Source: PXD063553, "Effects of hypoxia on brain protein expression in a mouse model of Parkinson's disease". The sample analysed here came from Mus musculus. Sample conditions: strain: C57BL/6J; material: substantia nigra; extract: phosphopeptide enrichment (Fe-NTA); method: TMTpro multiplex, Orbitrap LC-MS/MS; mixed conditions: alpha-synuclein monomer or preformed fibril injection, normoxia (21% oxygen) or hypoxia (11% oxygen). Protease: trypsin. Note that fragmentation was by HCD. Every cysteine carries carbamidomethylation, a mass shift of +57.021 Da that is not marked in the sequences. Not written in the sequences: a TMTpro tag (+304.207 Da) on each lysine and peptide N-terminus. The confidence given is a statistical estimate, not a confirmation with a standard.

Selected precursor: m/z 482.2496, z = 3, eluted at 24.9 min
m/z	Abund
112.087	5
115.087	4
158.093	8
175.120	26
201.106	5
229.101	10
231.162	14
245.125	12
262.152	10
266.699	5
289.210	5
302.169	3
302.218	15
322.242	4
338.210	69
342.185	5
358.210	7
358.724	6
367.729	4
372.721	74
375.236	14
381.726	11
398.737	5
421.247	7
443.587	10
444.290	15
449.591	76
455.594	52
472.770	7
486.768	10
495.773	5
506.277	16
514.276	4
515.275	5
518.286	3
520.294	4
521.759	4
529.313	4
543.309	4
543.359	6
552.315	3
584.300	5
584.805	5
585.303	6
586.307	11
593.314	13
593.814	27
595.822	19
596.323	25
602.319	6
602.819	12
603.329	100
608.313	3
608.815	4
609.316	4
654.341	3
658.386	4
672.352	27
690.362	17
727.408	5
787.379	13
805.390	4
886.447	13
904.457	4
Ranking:
#1 RVDS[+79.9663]PMLSR - 99%
Precursor error: +2.8 ppm
Share of listed intensity explained: 62%
Cleavages seen: 7 of 8
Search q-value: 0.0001
Species: Mus musculus
Stretches of unproven order: V2-D3
Identified fragments: 112.087 [imm(R-NH3)], 158.093 [y1-NH3], 175.120 [y1], 201.106 [PM-CO internal], 229.101 [PM internal], 231.162 [b1++], 245.125 [y2-NH3], 262.152 [y2], 302.169 [y5++], 338.210 [b3++], 342.185 [PML internal], 358.210 [y3-NH3], 372.721 [b4-H3PO4++], 375.236 [y3], 421.247 [b5-H3PO4++], 449.591 [parent-H3PO4+++], 486.768 [b6-H3PO4++], 506.277 [y4], 543.309 [b7-H3PO4++], 543.359 [b2-NH3], 586.307 [y5-NH3], 603.329 [y5], 658.386 [b3-NH3], 672.352 [y6-H3PO4], 787.379 [y7-H3PO4], 886.447 [y8-H3PO4]